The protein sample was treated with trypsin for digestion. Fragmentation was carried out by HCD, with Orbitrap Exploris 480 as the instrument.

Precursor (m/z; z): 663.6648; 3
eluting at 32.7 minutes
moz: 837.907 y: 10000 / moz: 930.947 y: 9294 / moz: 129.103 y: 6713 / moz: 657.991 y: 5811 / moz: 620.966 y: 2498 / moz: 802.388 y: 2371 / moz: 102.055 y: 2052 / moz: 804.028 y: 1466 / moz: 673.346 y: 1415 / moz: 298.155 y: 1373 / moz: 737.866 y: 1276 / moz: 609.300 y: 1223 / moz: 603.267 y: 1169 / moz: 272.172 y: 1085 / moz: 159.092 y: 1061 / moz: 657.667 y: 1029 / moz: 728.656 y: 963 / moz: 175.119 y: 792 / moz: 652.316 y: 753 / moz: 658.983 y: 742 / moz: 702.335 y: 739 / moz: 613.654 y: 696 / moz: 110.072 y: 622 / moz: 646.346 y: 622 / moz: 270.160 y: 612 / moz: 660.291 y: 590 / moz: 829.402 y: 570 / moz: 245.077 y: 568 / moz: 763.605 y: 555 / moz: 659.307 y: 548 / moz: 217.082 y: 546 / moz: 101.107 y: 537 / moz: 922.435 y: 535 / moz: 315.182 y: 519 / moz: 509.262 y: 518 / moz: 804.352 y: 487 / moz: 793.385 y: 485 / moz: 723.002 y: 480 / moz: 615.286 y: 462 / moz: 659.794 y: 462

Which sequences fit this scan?
* KWAEEKAEREQEQATR (99%)

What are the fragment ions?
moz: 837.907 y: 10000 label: y14++ / moz: 930.947 y: 9294 label: y15++ / moz: 129.103 y: 6713 label: unknown / moz: 657.991 y: 5811 label: precursor-NH3+++ / moz: 620.966 y: 2498 label: y15+++ / moz: 802.388 y: 2371 label: y13++ / moz: 102.055 y: 2052 label: immonium E / moz: 804.028 y: 1466 label: unknown / moz: 673.346 y: 1415 label: y11++ / moz: 298.155 y: 1373 label: b2-NH3 / moz: 737.866 y: 1276 label: y12++ / moz: 609.300 y: 1223 label: y10++ / moz: 603.267 y: 1169 label: unknown / moz: 272.172 y: 1085 label: unknown / moz: 159.092 y: 1061 label: immonium W / moz: 657.667 y: 1029 label: precursor-H2O+++ / moz: 728.656 y: 963 label: unknown / moz: 175.119 y: 792 label: y1 / moz: 652.316 y: 753 label: unknown / moz: 658.983 y: 742 label: unknown / moz: 702.335 y: 739 label: unknown / moz: 613.654 y: 696 label: unknown / moz: 110.072 y: 622 label: unknown / moz: 646.346 y: 622 label: unknown / moz: 270.160 y: 612 label: unknown / moz: 660.291 y: 590 label: unknown / moz: 829.402 y: 570 label: unknown / moz: 245.077 y: 568 label: unknown / moz: 763.605 y: 555 label: unknown / moz: 659.307 y: 548 label: unknown / moz: 217.082 y: 546 label: unknown / moz: 101.107 y: 537 label: a1 / moz: 922.435 y: 535 label: y15-NH3++ / moz: 315.182 y: 519 label: b2 / moz: 509.262 y: 518 label: y8++ / moz: 804.352 y: 487 label: unknown / moz: 793.385 y: 485 label: y13-H2O++ / moz: 723.002 y: 480 label: unknown / moz: 615.286 y: 462 label: unknown / moz: 659.794 y: 462 label: unknown